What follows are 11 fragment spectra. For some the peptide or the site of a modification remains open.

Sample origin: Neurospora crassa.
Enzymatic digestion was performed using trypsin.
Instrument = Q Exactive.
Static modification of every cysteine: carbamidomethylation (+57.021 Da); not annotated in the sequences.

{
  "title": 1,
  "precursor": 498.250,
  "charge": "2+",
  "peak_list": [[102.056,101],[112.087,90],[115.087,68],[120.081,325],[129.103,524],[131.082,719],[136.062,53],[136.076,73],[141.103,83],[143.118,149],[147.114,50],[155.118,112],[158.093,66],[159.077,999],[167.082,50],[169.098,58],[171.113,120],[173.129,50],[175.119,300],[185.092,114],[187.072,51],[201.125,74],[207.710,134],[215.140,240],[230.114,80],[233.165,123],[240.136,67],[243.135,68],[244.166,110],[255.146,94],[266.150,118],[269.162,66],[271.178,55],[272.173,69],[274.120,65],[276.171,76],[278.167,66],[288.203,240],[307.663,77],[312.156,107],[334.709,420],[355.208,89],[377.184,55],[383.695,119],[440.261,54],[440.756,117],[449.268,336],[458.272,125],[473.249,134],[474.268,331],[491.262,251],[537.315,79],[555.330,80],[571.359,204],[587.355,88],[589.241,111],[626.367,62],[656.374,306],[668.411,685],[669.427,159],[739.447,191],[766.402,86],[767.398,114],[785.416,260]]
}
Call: unidentified

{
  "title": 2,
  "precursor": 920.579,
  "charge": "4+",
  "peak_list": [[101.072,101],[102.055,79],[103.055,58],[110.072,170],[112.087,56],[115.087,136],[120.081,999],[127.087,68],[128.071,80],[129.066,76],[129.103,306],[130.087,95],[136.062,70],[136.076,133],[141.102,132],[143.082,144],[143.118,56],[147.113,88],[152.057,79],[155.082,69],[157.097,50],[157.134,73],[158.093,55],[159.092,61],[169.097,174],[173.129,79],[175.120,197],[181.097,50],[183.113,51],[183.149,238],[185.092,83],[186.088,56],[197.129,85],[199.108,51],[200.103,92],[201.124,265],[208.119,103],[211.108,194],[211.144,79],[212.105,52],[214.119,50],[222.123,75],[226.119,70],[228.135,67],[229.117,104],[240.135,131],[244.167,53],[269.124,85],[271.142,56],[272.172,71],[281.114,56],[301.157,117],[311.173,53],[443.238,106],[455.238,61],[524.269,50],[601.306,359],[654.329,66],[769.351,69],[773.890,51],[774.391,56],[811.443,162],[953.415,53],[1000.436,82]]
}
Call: unknown

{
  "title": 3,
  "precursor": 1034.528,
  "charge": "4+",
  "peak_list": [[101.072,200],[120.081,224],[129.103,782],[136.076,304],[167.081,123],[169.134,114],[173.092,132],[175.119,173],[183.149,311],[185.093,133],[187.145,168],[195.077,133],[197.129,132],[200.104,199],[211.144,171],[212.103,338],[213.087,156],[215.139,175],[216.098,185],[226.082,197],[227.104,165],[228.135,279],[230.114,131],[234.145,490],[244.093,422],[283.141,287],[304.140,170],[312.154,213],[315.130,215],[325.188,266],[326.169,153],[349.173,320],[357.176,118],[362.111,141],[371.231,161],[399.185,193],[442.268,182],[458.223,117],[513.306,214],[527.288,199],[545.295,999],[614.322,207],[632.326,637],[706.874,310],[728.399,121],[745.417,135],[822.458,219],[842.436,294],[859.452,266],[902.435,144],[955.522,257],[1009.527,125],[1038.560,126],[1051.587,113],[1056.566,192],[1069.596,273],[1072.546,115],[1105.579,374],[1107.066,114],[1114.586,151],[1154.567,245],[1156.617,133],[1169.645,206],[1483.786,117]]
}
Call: unassigned

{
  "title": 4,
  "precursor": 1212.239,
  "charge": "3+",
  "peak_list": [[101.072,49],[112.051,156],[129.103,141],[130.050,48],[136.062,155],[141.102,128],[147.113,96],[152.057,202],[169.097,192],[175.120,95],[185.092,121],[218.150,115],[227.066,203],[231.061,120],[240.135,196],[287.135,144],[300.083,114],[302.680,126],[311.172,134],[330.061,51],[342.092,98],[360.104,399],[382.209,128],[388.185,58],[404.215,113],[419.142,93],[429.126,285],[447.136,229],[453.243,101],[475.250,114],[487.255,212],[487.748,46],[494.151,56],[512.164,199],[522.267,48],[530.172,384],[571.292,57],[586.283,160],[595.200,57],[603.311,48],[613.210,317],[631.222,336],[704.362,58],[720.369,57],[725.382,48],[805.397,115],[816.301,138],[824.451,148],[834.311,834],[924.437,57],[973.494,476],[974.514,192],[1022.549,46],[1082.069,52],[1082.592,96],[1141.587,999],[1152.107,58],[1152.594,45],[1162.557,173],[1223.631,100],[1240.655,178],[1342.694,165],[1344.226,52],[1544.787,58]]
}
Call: no confident match

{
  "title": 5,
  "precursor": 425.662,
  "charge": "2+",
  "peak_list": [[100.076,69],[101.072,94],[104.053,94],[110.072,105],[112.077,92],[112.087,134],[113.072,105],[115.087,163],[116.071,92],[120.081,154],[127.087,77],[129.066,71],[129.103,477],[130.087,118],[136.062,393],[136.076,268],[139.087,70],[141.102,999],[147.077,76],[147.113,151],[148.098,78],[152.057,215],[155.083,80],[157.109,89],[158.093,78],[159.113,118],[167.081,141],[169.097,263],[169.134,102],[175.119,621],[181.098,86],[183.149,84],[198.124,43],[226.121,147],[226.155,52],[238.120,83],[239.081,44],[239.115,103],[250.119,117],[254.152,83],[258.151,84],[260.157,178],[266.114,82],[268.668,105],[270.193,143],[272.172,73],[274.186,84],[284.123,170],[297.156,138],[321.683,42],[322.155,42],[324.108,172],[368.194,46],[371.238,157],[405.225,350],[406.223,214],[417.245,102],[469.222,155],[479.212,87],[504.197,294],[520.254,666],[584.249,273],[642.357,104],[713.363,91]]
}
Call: no peptide assigned

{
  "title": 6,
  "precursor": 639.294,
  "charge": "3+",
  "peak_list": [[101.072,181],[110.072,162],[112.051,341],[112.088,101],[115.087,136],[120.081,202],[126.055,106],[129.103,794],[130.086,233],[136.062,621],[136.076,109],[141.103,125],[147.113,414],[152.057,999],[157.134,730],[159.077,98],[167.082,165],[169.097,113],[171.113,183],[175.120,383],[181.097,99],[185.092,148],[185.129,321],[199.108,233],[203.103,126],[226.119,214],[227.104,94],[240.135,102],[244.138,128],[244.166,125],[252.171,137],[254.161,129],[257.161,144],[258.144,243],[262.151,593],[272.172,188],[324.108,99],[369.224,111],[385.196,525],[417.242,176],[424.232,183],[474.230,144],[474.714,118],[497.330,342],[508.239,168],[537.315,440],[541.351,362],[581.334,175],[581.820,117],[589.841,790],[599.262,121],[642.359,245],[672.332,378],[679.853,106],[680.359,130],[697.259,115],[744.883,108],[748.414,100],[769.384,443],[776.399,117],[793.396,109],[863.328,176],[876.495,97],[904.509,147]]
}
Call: no confident match

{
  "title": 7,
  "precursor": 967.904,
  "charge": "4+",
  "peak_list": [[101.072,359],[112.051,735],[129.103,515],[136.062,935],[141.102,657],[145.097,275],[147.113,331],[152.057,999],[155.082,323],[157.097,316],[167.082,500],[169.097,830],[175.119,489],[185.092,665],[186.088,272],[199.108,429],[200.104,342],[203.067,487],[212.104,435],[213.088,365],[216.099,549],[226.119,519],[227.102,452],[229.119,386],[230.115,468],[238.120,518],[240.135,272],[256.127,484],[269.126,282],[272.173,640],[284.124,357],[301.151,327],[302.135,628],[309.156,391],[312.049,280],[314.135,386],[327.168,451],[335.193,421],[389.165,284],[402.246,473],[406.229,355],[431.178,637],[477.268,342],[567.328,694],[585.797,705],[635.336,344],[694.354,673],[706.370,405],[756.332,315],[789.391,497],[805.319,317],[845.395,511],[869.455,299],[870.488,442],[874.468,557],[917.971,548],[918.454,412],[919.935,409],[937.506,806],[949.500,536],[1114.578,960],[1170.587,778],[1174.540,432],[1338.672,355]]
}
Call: none found

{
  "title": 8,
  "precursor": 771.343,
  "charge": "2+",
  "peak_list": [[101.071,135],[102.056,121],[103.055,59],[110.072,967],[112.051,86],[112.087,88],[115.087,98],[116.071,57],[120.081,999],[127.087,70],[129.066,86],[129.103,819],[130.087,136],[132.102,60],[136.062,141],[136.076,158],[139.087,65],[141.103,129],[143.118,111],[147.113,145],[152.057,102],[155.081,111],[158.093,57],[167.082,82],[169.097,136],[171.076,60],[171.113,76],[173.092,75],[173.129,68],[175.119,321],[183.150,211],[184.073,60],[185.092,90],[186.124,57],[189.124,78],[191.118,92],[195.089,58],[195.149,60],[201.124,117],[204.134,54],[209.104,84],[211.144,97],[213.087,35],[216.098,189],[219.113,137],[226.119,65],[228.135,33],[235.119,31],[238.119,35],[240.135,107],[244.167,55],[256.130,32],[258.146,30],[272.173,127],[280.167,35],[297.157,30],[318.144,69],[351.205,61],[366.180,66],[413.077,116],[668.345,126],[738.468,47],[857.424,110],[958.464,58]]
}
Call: unknown

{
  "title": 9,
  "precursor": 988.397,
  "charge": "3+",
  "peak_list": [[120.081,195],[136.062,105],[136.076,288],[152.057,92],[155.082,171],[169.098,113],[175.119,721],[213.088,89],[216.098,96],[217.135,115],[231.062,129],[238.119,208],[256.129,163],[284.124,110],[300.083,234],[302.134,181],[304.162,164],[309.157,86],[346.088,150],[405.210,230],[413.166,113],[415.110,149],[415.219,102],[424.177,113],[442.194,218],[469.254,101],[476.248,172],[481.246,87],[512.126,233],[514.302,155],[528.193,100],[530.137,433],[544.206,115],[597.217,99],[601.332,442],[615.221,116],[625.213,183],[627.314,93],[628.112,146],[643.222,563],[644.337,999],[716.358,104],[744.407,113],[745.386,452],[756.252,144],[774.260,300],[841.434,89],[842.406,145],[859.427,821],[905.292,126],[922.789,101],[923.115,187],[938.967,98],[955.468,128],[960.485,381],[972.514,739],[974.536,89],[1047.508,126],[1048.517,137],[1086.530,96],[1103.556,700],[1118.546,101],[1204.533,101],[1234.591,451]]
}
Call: RPRTM(+15.99)SDSRSMSY(+79.97)EDDAAS(+79.97)PAATER 0.15 / RPRTM(+15.99)S(+79.97)DS(+79.97)RSMSYEDDAASPAATER 0.05 / RPRTM(+15.99)S(+79.97)DSRSMS(+79.97)YEDDAASPAATER 0.05 / RPRTM(+15.99)S(+79.97)DSRSMSYEDDAAS(+79.97)PAATER 0.05
The site of the modification is ambiguous.
Peak labels (first sequence):
y_1	175.119
y_2	304.162
y_3	405.210
y_4	476.248
y_6	644.337
b_6	745.386
y_6-NH3	627.314
ATE-H2O internal	284.124
ATE internal	302.134
Y immonium	136.076

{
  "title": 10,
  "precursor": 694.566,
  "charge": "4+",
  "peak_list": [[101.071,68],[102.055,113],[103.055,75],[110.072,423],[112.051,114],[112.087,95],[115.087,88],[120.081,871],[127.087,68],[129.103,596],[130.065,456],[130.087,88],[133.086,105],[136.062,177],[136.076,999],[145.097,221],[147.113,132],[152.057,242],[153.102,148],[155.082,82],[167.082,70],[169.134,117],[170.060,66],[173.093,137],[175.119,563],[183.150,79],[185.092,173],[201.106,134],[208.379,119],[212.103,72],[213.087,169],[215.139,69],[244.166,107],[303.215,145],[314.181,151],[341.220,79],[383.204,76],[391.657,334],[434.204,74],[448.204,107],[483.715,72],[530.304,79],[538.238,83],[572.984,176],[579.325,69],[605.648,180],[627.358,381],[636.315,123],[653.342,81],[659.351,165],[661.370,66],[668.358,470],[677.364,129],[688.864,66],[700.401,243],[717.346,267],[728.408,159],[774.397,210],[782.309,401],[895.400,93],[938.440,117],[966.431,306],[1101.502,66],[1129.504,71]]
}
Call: not identified

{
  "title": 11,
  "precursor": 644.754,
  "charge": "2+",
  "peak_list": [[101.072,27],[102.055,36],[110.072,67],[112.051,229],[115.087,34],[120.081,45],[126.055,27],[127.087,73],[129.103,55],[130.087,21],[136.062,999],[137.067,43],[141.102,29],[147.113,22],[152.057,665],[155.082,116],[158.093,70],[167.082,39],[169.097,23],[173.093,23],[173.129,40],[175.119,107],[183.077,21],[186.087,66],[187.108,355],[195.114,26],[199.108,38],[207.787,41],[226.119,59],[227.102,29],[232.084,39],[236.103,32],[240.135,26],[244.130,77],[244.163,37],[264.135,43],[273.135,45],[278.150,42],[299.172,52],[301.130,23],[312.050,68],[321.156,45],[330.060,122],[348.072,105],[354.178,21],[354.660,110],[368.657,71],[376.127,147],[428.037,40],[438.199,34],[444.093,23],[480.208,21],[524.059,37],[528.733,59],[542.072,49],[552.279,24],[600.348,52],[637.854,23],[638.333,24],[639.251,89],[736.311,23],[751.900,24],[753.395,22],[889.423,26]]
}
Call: not identified